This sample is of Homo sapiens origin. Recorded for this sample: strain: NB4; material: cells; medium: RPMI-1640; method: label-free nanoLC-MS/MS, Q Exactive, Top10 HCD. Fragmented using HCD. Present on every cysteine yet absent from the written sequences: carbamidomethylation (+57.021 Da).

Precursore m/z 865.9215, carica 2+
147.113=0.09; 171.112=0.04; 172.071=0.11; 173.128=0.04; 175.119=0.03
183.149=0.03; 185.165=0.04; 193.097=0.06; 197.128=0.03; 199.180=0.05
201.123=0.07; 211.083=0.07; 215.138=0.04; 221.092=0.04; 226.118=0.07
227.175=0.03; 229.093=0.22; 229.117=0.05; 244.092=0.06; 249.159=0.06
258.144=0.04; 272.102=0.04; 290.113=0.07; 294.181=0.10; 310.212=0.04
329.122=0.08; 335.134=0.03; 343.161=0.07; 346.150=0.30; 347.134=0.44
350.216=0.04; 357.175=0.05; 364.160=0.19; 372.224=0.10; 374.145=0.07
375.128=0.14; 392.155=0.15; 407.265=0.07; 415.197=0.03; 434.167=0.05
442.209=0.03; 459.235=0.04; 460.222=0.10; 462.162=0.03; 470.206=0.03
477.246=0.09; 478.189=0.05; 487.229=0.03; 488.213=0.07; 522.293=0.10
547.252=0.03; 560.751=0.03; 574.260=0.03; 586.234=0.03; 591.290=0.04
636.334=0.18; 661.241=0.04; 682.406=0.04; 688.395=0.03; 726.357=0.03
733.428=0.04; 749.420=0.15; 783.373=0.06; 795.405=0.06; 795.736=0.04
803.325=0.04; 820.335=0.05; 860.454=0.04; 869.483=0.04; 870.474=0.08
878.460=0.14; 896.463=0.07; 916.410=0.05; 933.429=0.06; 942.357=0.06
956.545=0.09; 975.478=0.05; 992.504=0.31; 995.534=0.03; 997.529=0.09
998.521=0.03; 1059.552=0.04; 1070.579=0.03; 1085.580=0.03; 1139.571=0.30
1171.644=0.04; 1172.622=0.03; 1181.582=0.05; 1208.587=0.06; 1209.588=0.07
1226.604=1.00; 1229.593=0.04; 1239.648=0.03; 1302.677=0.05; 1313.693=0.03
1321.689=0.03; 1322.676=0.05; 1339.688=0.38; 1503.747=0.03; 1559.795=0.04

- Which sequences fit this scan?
  GNGYISFNELNDLFK (prob. 0.99)

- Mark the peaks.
  y1 147.113; b2 172.071; int IS-CO 173.128; int GY-CO 193.097; int IS 201.123; b3-H2O 211.083; int GY 221.092; b3 229.093; int DL 229.117; int NE 244.092; y2 294.181; int NGY 335.134; int LND 343.161; int NEL 357.175; a4 364.160; b4-H2O 374.145; b4-NH3 375.128; b4 392.155; y3 407.265; int SFNE 478.189; b5-H2O 487.229; b5-NH3 488.213; y4 522.293; b6-H2O 574.260; y5 636.334; y6 749.420; y7-H2O 860.454; y7 878.460; y8-NH3 975.478; y8 992.504; y9 1139.571; y10-H2O 1208.587; y10-NH3 1209.588; y10 1226.604; y11-H2O 1321.689; y11 1339.688